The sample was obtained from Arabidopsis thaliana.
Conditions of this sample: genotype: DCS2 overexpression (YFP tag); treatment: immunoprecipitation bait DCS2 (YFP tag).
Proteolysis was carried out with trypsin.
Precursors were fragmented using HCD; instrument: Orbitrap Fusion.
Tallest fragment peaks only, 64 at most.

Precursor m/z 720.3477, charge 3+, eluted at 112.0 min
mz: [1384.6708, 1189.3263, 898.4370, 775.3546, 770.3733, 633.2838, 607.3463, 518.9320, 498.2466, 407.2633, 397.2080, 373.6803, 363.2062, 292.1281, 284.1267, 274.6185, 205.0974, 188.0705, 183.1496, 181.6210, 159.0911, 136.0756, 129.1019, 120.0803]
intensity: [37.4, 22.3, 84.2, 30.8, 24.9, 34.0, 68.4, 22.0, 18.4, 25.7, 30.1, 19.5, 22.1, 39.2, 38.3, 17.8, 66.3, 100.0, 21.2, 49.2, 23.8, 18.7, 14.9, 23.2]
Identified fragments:
* 205.10 = y1
* 292.13 = y2
* 775.35 = y7
* 633.28 = b5
* 898.44 = b8
* 498.25 = b9^2
* 1384.67 = b12
* 397.21 = internal PGEL
* 120.08 = imm F
* 136.08 = imm Y
* 159.09 = imm W
Interpretation: DYKEPPPAPLFEPGELSSW
How sure: 0.90
Mods: none; Elemental formula: C102H143N21O31; Precursor mass error: -2.1 ppm; Intensity explained: 48%; Bonds covered: 6 of 18; Neutral mass: 2158.021 Da; Residues whose order the peaks leave open: D1-P5, P6-A8, L10-E12, P13-S17